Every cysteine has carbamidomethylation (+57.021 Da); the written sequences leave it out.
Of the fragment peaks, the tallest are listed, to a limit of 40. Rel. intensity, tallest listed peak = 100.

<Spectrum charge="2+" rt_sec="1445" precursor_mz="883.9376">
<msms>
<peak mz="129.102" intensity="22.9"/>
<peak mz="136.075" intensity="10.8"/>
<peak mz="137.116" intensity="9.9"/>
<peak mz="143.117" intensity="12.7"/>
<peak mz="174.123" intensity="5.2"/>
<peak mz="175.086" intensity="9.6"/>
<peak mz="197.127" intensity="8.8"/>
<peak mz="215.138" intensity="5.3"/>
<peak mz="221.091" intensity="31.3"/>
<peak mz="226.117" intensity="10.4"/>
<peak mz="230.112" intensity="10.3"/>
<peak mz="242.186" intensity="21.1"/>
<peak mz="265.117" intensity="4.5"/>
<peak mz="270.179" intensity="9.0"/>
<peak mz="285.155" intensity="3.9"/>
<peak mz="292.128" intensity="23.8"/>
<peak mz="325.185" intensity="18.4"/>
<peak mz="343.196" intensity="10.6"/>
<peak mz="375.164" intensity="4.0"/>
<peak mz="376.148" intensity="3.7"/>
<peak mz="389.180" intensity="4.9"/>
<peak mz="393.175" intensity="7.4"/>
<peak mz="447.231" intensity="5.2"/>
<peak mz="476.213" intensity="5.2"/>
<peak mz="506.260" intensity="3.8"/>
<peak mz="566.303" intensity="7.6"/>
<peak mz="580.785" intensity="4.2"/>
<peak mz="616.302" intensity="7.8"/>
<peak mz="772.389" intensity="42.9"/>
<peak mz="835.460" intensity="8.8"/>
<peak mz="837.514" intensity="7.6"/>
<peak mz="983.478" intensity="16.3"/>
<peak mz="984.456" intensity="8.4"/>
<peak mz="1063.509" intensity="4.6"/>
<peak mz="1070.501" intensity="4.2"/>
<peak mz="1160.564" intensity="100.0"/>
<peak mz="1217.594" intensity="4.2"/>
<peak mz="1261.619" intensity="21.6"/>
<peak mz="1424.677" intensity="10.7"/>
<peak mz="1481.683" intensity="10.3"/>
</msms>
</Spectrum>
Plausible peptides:
1. ITQYTPYQPEVSQGR [very high, 99%]
Formula: C78H119N21O26; Matched intensity: 60%; Backbone bonds with an ion: 7 of 14; Taxon: Homo sapiens; Order not fixed by the main ion series: I1-T2, Y7-Q8, P9-V11, S12-R15
Peak assignments:
136.075	Y immonium
197.127	b2-H2O
215.138	b2
226.117	int. QP
230.112	int. TQ
265.117	int. YT
292.128	int. QY
325.185	b3-H2O
343.196	b3
375.164	int. TQY-H2O
389.180	int. PYQ
393.175	int. TQY
447.231	y4
506.260	b4
580.785	y10²⁺
772.389	y7
1063.509	y9
1160.564	y10
1261.619	y11
1424.677	y12

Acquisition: The origin of the sample is Homo sapiens. Conditions of this sample: material: primary proximal tubular epithelial cells; method: SILAC spike-in (heavy reference), Q Exactive. The peptide ions were fragmented by HCD.